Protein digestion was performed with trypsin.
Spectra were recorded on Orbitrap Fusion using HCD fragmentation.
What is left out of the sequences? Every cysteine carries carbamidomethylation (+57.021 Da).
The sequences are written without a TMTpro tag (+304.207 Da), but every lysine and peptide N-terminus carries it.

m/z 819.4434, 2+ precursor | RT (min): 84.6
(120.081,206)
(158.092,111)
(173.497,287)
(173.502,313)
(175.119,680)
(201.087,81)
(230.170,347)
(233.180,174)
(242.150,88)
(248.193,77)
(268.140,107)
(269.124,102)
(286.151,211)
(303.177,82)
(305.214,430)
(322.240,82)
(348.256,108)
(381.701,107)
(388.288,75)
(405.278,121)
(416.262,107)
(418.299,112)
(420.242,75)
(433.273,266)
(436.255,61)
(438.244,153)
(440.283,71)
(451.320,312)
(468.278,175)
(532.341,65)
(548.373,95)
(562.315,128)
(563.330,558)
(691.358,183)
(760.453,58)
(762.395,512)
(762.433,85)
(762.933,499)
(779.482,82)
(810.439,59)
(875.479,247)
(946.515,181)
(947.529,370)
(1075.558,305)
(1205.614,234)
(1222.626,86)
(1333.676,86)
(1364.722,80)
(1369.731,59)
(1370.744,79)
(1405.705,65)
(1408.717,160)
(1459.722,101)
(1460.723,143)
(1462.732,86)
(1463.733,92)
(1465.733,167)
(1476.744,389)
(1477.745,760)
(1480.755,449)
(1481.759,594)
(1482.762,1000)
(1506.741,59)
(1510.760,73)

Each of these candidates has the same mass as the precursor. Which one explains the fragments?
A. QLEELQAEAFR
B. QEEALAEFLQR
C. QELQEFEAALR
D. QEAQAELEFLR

The answer is QEEALAEFLQR, option B.

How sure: confident
Fragment matches:
m/z 120.081: immonium F
m/z 158.092: y1-NH3
m/z 175.119: y1
m/z 286.151: y2-NH3
m/z 303.177: y2
m/z 305.214: whole tag
m/z 405.278: a1
m/z 416.262: y3
m/z 433.273: b1
m/z 562.315: b2
m/z 563.330: y4
m/z 691.358: b3
m/z 762.395: b4
m/z 810.439: precursor-H2O++
m/z 875.479: b5
m/z 946.515: b6
m/z 947.529: y8
m/z 1075.558: b7
m/z 1205.614: y10
m/z 1222.626: b8